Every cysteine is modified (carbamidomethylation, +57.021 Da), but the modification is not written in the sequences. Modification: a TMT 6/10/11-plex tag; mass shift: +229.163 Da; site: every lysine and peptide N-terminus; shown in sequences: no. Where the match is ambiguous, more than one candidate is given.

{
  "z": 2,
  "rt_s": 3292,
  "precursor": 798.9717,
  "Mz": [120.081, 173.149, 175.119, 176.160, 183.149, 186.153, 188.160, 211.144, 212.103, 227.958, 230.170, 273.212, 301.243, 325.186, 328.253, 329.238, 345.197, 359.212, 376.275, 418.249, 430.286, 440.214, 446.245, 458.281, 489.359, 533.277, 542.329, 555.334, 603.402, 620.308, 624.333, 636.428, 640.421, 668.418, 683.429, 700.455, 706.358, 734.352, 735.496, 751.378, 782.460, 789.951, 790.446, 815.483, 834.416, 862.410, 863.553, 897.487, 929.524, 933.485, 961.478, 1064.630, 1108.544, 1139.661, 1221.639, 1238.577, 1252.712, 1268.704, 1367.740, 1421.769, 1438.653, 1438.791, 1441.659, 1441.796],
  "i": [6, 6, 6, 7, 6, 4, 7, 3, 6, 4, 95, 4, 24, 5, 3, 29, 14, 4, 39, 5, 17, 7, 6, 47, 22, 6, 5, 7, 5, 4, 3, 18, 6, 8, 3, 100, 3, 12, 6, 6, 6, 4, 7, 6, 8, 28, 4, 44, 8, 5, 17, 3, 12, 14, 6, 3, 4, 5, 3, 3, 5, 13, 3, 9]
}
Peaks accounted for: 376.28: y1 | 489.36: y2 | 603.40: y3 | 700.46: y4 | 815.48: y5 | 929.52: y6 | 1139.66: y8 | 1268.70: y9 | 329.24: b1 | 458.28: b2 | 555.33: b3 | 668.42: b4 | 782.46: b5 | 897.49: b6 | 683.43: y4-NH3 | 301.24: a1 | 430.29: a2 | 640.42: a4 | 183.15: int. PI-CO | 211.14: int. PI | 212.10: int. PN | 325.19: int. PIN | 440.21: int. PIND | 230.17: cleaved tag
Peptide: VEPINDPNLK (99%)
PTMs: only the fixed ones
Molecular formula: C66[13C]8H123N15[15N]2O21
Monoisotopic mass: 1595.9289 Da
Precursor error: -0.0 ppm
Intensity explained: 65%
Backbone bonds with an ion: 9 of 9
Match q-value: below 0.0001
From protein: Titin (sls, Q9I7U4)
Position in protein: 2113-2122
Observed mass: 1595.929 Da
Stretches of unproven order: none

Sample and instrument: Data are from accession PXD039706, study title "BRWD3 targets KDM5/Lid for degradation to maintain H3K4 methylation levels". The biological source of the sample is Drosophila melanogaster. Sample details: material: embryos; time: 18-24 h after egg laying; extract: anti-HA immunoprecipitation; mixed conditions: BRWD3-HA IP and Oregon-R control IP, 3 replicates each. Digestion enzyme: trypsin. Fragmentation was carried out by HCD, with Orbitrap Fusion as the instrument.